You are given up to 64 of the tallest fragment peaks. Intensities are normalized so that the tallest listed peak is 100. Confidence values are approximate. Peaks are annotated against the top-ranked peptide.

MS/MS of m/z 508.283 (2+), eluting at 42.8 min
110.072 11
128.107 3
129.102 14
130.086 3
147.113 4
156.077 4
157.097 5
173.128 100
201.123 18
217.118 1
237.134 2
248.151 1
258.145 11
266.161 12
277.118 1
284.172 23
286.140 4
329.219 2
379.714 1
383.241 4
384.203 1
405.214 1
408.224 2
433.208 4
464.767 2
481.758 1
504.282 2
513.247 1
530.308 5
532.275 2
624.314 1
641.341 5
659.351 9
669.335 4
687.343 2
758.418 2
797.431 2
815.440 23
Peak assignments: 147.113 -> y1 +K, 284.172 -> y2 +H, 383.241 -> y3 +V, 530.308 -> y4 +F, 659.351 -> y5 +E, 758.418 -> y6 +V, 379.714 -> y6 2+, 815.440 -> y7 +G, 408.224 -> y7 2+, 464.767 -> y8 2+ +L, 201.123 -> b2 +SL, 258.145 -> b3 +G, 129.102 -> y1-H2O, 130.086 -> y1-NH3, 266.161 -> y2-H2O, 641.341 -> y5-H2O, 797.431 -> y7-H2O, 173.128 -> a2, 157.097 -> int. GV, 237.134 -> int. VH, 277.118 -> int. EF, 286.140 -> int. GVE, 384.203 -> int. FVH, 433.208 -> int. GVEF, 513.247 -> int. EFVH, 110.072 -> imm(H)
What it could be:
1. SLGVEFVHK | high
Formula: C47H74N12O13 | Calculated monoisotopic mass: 1014.5498 Da | Explained intensity: 92% | Bond coverage: 8 of 8 | Source protein: Uncharacterized protein (CHLRE_12g545850v5, A8IY81) | Observed mass: 1014.551 Da | Order not fixed by the main ion series: none

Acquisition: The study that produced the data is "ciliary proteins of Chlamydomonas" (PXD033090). Material from Chlamydomonas reinhardtii was analysed. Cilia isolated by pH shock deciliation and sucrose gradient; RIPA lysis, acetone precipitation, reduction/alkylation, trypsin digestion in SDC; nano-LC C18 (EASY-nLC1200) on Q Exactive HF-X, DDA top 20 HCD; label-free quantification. Sample conditions: strain: 21gr (CC-1690, mt+); genotype: wild type; material: cilia. Digestion: trypsin. Fragmentation = HCD.